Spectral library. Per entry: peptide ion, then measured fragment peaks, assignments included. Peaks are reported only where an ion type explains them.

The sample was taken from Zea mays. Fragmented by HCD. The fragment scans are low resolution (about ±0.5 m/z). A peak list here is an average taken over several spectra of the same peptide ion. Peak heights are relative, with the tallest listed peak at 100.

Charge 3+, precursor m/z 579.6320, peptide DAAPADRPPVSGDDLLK
129.54(10) <b3++>,147.14(15) <y1>,187.13(50) <b2>,260.23(9) <y2>,373.38(7) <y3>,
374.37(1) <y3 iso1>,494.14(57) <y14+++>,520.74(2) <y10++>,599.05(10) <y11++>,656.45(12) <y12++>,
660.47(5) <y6>,692.12(45) <y13++>,731.64(7) <y14-H2O++>,740.62(100) <y14++>,747.51(11) <y7>,
748.52(2) <y7 iso1>,776.13(10) <y15++>,846.59(1) <y8>,943.59(1) <y9>,1040.66(7) <y10>,
1041.68(2) <y10 iso1>
Assignment confidence: 99%

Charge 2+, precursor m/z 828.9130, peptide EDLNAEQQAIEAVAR
545.40(57) <y5>,658.48(47) <y6>,729.53(76) <y7>,730.53(30) <y7 iso1>,857.59(73) <y8>,
858.59(33) <y8 iso1>,968.62(30) <y9-NH3>,985.65(100) <y9>,986.64(48) <y9 iso1>,1096.69(13) <y10-H2O>,
1114.66(85) <y10>,1115.66(52) <y10 iso1>,1185.72(59) <y11>,1186.70(37) <y11 iso1>,1299.75(31) <y12>,
1300.76(21) <y12 iso1>
Assignment confidence: 99%